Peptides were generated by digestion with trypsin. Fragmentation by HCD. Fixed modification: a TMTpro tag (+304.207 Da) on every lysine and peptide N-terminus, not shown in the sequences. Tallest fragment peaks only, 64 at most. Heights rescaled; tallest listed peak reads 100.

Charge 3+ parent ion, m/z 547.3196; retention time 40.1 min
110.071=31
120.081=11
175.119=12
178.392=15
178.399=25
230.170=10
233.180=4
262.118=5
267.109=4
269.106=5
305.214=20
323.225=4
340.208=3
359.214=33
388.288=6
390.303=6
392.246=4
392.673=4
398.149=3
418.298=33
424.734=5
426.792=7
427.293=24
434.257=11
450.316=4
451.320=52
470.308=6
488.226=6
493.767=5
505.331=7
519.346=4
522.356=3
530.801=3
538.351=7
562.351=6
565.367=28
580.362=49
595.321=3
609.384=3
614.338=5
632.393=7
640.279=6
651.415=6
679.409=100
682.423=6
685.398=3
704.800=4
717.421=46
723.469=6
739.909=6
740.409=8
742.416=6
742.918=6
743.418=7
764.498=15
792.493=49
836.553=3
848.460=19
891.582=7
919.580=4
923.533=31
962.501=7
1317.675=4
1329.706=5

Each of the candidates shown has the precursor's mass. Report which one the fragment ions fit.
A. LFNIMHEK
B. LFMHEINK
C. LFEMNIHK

(A)

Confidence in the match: secure
Assignments:
m/z 110.071: imm. H
m/z 120.081: imm. F
m/z 262.118: internal FN
m/z 267.109: internal HE
m/z 269.106: internal MH
m/z 305.214: whole tag
m/z 359.214: y3++
m/z 390.303: a1
m/z 398.149: internal MHE
m/z 418.298: b1
m/z 424.734: y4++
m/z 451.320: y1
m/z 530.801: b6++
m/z 562.351: y2-H2O
m/z 565.367: b2
m/z 580.362: y2
m/z 595.321: b7++
m/z 651.415: a3
m/z 679.409: b3
m/z 717.421: y3
m/z 764.498: a4
m/z 792.493: b4
m/z 848.460: y4
m/z 923.533: b5